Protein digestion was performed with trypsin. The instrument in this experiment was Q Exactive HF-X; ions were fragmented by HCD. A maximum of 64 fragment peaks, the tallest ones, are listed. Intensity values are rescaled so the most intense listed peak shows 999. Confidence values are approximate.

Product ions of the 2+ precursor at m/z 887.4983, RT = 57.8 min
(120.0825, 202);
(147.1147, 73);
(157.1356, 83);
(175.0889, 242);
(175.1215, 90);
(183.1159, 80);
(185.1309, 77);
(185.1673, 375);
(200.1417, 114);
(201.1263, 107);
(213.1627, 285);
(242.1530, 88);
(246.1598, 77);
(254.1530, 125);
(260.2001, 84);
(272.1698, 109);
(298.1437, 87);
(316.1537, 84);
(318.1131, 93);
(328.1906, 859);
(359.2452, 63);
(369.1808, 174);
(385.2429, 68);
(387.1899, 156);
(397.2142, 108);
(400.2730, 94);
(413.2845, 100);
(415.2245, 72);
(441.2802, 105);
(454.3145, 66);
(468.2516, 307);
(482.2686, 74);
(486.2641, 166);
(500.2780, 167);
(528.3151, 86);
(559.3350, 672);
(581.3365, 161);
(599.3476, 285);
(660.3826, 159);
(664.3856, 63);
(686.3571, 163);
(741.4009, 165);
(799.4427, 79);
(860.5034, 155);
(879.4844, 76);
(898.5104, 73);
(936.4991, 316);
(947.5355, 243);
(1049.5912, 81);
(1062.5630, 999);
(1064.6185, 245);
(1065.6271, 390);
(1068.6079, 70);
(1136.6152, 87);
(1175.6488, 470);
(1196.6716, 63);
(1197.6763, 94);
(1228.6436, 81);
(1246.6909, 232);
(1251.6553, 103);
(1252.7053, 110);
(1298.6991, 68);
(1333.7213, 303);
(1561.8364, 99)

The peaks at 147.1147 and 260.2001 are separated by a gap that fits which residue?
With a residue mass of 113.0841, leucine or isoleucine (L/I) matches the gap of 113.0854.

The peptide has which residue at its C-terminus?
The residue is lysine (K).

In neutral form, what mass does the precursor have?
The calculation (m/z − 1.00728) × 2 returns 1772.982 Da.

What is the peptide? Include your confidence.
IVDLSAIN[Deamidated]SSLTPAMIK
Chance of being right: 0.99
Other candidates: none found

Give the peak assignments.
147.11 [y1]; 260.20 [y2]; 559.34 [y5]; 660.38 [y6]; 860.50 [y8]; 947.54 [y9]; 1062.56 [y10]; 1175.65 [y11]; 1246.69 [y12]; 1333.72 [y13]; 1561.84 [y15]; 213.16 [b2]; 328.19 [b3]; 441.28 [b4]; 528.32 [b5]; 599.35 [b6]; 581.34 [b6-H2O]; 185.17 [a2]; 413.28 [a4]; 157.14 [internal-AI-CO]; 183.12 [internal-LS-H2O]; 185.13 [internal-AI]; 201.13 [internal-LS]; 298.14 [internal-DLS-H2O]; 316.15 [internal-DLS]; 387.19 [internal-DLSA]; 415.22 [internal-VDLS]

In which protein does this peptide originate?
Arginine--tRNA ligase (argS, A0A9Q3T0F8, Leuconostoc gasicomitatum), residues 284 to 300.

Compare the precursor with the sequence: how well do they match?
The error is +12.8 ppm relative to the theoretical m/z of 887.4870.

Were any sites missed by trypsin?
Missed sites: 0.

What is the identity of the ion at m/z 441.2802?
The identity of the m/z 441.2802 peak is b4: the first 4 residues (IVDL), charge 1+.